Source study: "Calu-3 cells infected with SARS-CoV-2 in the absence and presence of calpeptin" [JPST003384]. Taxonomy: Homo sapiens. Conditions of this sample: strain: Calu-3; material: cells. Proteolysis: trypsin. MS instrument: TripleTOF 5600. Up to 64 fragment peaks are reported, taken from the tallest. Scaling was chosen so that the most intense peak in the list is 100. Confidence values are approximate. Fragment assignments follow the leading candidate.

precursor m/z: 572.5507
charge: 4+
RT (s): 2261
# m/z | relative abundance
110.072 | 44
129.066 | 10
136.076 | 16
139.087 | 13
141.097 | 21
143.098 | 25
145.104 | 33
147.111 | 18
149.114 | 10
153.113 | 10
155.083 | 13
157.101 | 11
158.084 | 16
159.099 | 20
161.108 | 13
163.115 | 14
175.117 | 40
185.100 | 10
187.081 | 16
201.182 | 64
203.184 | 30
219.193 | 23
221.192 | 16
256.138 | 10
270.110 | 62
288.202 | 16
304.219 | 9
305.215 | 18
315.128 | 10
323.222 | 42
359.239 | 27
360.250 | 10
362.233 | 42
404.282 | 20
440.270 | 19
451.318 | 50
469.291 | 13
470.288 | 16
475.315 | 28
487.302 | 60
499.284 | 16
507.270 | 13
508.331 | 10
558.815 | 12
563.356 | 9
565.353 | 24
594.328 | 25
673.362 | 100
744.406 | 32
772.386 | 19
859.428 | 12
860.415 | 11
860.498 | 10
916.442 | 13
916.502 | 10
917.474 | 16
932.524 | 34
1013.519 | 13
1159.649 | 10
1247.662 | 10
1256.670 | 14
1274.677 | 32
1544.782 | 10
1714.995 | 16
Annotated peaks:
175.12: y1 +R
288.20: y2 +I
359.24: y3 +A
487.30: y4 +Q
673.36: y6 +GE
744.41: y7 +A
859.43: y8 +D
916.44: y9 +G
1013.52: y10 +P
362.23: b1 +[+304.2054]-G
932.52: b5
558.82: b7²⁺ +PS
594.33: b8²⁺ +A
1274.68: b9 +S
772.39: b12²⁺ +PGD
469.29: y4-H2O
1256.67: b9-H2O
270.11: internal PGD
315.13: internal GEQ
305.22: cleaved tag
Sequence: [+304.2054]-GWLRDPSASPGDAGEQAIR [99%]
Calculated mass: 2286.1660 Da
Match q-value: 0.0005
Protein match: Vinculin (VCL, P18206)
Location: 282-300
Organism: Homo sapiens
Residues the ladder does not order: W2-D5, P6-S7, G14-E15